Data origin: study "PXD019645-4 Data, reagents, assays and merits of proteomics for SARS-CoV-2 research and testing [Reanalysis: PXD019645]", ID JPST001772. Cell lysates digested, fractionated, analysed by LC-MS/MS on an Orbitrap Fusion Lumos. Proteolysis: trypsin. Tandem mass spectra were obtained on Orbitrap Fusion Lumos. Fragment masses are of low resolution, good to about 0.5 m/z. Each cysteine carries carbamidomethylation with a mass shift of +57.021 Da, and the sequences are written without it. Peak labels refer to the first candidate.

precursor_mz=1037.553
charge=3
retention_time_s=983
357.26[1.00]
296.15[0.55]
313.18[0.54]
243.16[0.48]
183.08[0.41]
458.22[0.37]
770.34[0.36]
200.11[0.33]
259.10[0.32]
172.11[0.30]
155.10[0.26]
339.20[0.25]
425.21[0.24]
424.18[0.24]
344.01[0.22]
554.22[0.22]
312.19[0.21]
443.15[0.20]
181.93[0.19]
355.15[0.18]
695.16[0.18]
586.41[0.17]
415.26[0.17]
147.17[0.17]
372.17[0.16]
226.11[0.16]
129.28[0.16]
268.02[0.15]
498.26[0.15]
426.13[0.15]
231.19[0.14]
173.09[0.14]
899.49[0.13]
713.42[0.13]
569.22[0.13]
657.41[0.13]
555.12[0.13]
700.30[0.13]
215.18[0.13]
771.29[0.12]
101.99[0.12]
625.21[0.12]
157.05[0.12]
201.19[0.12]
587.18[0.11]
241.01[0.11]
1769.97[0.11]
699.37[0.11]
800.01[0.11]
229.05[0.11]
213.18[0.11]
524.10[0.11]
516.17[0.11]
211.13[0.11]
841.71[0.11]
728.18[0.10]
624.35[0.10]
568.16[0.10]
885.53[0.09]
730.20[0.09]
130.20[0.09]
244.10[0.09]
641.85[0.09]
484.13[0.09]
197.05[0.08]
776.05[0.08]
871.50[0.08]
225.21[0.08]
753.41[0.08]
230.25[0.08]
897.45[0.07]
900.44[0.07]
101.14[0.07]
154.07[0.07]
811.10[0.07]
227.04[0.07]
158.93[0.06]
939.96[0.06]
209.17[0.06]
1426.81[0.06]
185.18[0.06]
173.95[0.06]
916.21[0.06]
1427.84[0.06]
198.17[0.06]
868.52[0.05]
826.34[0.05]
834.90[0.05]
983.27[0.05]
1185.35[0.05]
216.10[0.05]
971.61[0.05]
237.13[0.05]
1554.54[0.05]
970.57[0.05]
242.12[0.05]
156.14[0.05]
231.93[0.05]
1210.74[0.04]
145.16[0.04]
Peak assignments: [(357.26, "y(3)"), (296.15, "b(3)-NH3"), (313.18, "b(3)"), (243.16, "y(2)-NH3"), (183.08, "b(2)-NH3"), (458.22, "y(4)"), (770.34, "y(7) or y(14)(2+)"), (200.11, "b(2)"), (172.11, "a(2)"), (339.20, "y(3)-H2O"), (425.21, "b(4)-NH3"), (424.18, "b(4)-H2O"), (554.22, "b(5)-NH3"), (586.41, "y(5)"), (147.17, "y(1)"), (899.49, "y(8)"), (713.42, "b(7)"), (625.21, "b(6)-NH3"), (1769.97, "y(16)"), (699.37, "y(6)"), (624.35, "b(6)-H2O"), (885.53, "b(9) or y(16)(2+)"), (753.41, "y(7)-NH3"), (900.44, "y(8) isotope"), (101.14, "a(1)"), (1426.81, "y(13)"), (1427.84, "y(13) isotope"), (834.90, "y(15)(2+)"), (970.57, "y(9)")]
Interpretation: QALEEAATADLDITEINKLTAEAIQTPLK, probability 0.99
Mods: none | Molecular formula: C135H228N34O49 | Precursor neutral mass: 3109.637 Da | Order not shown by the fragments: Q1-A2, E4-A7, T8-I13, E15-I16, N17-T20, E22-A23, P27-L28